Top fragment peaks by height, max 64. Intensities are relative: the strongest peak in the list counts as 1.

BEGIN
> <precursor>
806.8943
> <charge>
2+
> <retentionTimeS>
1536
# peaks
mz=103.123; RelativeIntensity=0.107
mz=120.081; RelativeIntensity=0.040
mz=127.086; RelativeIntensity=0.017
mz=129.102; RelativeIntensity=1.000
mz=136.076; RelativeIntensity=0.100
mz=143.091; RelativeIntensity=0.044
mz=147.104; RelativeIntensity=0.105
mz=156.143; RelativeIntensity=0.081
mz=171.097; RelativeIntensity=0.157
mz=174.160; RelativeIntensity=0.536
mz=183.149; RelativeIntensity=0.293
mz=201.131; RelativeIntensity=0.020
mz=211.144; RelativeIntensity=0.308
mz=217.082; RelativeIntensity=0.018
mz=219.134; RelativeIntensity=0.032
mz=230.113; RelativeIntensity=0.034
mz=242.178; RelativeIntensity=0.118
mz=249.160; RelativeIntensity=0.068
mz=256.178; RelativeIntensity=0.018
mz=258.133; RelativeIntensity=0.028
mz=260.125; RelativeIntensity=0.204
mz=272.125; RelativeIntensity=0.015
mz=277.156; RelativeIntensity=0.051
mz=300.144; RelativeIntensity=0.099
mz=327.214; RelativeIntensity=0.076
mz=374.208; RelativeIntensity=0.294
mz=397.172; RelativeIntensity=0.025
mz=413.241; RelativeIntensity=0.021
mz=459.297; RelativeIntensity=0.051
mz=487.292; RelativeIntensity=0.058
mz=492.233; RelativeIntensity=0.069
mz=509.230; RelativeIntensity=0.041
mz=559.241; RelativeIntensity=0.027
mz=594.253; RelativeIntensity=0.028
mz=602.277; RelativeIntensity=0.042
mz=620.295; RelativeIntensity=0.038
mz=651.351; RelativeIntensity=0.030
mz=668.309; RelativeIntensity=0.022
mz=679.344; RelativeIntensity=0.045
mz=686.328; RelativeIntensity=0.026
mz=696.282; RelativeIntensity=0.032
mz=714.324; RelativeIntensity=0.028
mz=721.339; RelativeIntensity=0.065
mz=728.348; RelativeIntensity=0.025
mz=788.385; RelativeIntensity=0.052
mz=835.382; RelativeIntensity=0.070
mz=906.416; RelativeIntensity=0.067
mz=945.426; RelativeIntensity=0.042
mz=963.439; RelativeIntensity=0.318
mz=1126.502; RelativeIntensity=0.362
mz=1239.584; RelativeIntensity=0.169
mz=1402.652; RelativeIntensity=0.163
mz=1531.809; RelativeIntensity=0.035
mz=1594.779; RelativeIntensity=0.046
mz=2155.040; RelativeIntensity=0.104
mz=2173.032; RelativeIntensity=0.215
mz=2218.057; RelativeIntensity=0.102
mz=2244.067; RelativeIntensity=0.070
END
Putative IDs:
- PLYLYGANTQSEEK - 99%
Modifications: none
Elemental formula: C72H109N17O25
Share of listed intensity explained: 55%
Bonds covered: 9 of 13
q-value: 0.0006
Neutral mass: 1611.774 Da
Stretches of unproven order: P1-L2, S11-K14
Ion assignments: 492.233 (y4) | 620.295 (y5) | 721.339 (y6) | 835.382 (y7) | 906.416 (y8) | 963.439 (y9) | 1126.502 (y10) | 1239.584 (y11) | 1402.652 (y12) | 211.144 (b2) | 374.208 (b3) | 487.292 (b4) | 129.102 (y1-H2O) | 602.277 (y5-H2O) | 945.426 (y9-H2O) | 183.149 (a2) | 459.297 (a4) | 136.076 (imm Y)

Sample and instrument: Proteolysis was carried out with trypsin.